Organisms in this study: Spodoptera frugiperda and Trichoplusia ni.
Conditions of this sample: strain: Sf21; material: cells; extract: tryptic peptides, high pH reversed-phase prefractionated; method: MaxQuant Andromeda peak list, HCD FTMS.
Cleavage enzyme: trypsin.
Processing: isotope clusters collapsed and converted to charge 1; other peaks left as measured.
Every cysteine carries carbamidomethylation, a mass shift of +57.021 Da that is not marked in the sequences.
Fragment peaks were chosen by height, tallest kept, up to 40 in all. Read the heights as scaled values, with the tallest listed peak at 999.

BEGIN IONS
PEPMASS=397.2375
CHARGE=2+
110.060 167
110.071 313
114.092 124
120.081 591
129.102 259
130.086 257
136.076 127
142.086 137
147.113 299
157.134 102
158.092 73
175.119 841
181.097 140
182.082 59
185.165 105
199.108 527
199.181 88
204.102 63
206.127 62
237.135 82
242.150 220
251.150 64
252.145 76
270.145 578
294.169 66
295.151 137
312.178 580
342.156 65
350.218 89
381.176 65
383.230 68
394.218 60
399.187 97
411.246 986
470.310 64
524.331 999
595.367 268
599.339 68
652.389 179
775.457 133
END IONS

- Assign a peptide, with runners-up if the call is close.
  [+27.9949]-LGALVHR
Confidence: good, 90%
Other contenders: -

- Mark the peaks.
  y4 524.331
y3 411.246
y1 175.119
y2 312.178
b3 270.145
b2 199.108
imm(H) 110.071
y5 595.367
a3 242.150
y6 652.389
b2-H2O 181.097
y2-NH3 295.151
b1 142.086
a1 114.092
internal LVH 350.218
internal VH 237.135
y1-NH3 158.092
b4 383.230
y2-H2O 294.169
y3-NH3 394.218

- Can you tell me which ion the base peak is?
  At m/z 524.331: y4, corresponding to the last 4 residues (LVHR), charge 1+.